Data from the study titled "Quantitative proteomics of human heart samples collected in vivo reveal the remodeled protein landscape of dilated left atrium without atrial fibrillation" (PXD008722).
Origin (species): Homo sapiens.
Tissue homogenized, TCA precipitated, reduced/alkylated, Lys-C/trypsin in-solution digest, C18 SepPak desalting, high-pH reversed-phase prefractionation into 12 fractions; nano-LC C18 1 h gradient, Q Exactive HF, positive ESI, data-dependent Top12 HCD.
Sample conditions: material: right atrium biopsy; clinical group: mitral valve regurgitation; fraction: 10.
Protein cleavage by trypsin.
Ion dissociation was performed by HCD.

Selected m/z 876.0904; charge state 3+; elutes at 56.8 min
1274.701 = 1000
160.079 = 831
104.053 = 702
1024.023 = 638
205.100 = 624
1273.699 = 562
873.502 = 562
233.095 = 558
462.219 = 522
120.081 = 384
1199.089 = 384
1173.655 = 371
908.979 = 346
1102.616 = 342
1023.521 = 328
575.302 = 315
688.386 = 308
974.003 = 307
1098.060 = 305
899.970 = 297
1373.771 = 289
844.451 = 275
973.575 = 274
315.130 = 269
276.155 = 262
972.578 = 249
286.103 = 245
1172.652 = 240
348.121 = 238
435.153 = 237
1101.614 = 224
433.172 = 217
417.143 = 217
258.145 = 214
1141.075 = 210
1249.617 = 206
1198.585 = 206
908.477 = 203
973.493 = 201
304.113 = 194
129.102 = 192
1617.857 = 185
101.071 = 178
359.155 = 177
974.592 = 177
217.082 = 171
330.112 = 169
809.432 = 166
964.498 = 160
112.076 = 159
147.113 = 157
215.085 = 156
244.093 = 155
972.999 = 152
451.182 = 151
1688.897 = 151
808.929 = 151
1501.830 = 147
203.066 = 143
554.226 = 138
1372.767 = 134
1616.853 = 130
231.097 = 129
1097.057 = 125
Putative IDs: {"MTDSFTEQADQVTAEVGKLLGEEK": "high, 99%"}
Modified residues: none; Elemental formula: C111H180N28O43S; Error: +0.5 ppm; Bonds covered: 14 of 23; Species: Homo sapiens; Residues the ladder does not order: M1-T2, F5-Q11, G17-K18, G21-E22
Assigned peaks: imm. Q (101.071) | imm. M (104.053) | imm. F (120.081) | y1-H2O+ (129.102) | y1+ (147.113) | a2+ (205.100) | b2-H2O+ (215.085) | b2+ (233.095) | y2-H2O+ (258.145) | y2+ (276.155) | TDS-H2O internal (286.103) | TDS internal (304.113) | QAD internal (315.130) | b3-H2O+ (330.112) | b3+ (348.121) | TEQ internal (359.155) | b4-H2O+ (417.143) | b4+ (435.153) | TDSF internal (451.182) | y4+ (462.219) | y5+ (575.302) | y6+ (688.386) | y8+ (873.502) | y9+ (972.578) | y9+ 13C (973.575) | y10+ (1101.614) | y11+ (1172.652) | y12+ (1273.699) | y13+ (1372.767)